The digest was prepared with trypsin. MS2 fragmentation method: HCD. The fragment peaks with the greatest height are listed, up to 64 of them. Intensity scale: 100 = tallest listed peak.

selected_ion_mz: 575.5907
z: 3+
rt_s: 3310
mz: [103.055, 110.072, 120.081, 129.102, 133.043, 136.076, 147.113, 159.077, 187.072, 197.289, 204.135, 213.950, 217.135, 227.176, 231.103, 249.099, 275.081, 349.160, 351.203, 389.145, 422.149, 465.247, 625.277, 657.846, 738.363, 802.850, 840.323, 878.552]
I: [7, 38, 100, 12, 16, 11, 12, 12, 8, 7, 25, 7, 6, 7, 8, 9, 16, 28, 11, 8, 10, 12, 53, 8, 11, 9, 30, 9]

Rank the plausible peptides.
ADQHC[Carbamidomethyl]LDFLC[Carbamidomethyl]NFGK (0.99)

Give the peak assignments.
imm(H) = 110.072 | imm(F) = 120.081 | y1-H2O = 129.102 | imm(C(cam)) = 133.043 | y1 = 147.113 | a2 = 159.077 | b2 = 187.072 | y2 = 204.135 | internal C[Carbamidomethyl]N = 275.081 | y3 = 351.203 | internal C[Carbamidomethyl]NF = 422.149 | y4 = 465.247 | y5 = 625.277 | y6 = 738.363

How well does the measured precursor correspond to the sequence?
By calculation the m/z is 575.5888, which means an error of +3.2 ppm.

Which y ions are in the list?
y1, y2, y3, y4, y5 and y6.

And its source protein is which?
Integrin alpha-4 (Itga4, Q00651, Mus musculus), residues 900 to 913.

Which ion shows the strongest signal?
m/z 120.081 is assigned as imm(F), that is, the immonium ion of phenylalanine.